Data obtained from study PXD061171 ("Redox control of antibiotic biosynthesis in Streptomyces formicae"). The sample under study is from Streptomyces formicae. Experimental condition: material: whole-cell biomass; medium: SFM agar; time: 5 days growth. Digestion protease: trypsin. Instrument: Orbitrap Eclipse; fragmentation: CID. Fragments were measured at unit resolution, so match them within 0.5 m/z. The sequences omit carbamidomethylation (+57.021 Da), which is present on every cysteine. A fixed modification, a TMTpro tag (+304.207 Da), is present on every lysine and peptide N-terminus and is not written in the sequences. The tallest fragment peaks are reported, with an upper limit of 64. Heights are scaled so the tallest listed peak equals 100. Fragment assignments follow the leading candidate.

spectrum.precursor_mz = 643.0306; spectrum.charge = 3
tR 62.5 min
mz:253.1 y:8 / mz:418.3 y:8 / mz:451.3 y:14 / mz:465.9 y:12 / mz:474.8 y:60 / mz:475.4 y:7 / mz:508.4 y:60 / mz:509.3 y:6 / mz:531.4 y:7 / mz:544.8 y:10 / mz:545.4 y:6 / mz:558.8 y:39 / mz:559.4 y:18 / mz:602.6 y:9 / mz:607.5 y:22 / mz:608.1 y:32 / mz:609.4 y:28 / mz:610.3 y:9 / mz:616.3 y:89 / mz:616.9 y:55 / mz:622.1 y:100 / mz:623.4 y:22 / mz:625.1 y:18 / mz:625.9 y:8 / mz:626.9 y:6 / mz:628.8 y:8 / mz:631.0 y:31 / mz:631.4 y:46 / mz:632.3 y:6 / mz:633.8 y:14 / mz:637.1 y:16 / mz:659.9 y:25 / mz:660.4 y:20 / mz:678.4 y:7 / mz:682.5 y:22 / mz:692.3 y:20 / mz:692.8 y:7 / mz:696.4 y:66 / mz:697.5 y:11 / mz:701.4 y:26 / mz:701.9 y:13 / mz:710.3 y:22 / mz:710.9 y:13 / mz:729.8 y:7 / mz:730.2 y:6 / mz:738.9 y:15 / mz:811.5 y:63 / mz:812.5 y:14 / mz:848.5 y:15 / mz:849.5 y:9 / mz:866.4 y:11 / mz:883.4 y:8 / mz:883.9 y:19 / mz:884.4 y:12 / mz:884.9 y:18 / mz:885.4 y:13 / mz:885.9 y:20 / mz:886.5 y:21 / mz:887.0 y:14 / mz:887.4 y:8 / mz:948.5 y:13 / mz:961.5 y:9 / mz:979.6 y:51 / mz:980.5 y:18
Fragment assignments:
451.3	y1 +K
508.4	y2 +G
609.4	y3 +T
696.4	y4 +S
811.5	y5 +D
948.5	y6 +H
474.8	y6++
531.4	y7++ +L
418.3	b1 +I
682.5	b3 +TY
866.4	b5 +PS
979.6	b6 +L
558.8	b7++ +H
616.3	b8++ +D
659.9	b9++ +S
710.3	b10++ +T
738.9	b11++ +G
678.4	y4-H2O
465.9	y6-H2O++
848.5	b5-H2O
607.5	b8-H2O++
701.4	b10-H2O++
729.8	b11-H2O++
637.1	precursor-H2O+++
509.3	y2 isotope
610.3	y3 isotope
697.5	y4 isotope
812.5	y5 isotope
849.5	b5-H2O isotope
980.5	b6 isotope
Leading candidate: ITYPSLHDSTGK
Probability: 99%
Mods: only the fixed ones
Formula: C74[13C]14H141N17[15N]4O26
Calculated monoisotopic mass: 1926.0708 Da
Precursor mass error: -0.4 ppm
Share of listed intensity explained: 55%
Bonds covered: 9 of 11
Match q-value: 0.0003
Protein match: Thiol:disulfide oxidoreductase related to ResA (KY5_4589, A0A291QDN1)
Location: 154-165
Observed mass: 1926.070 Da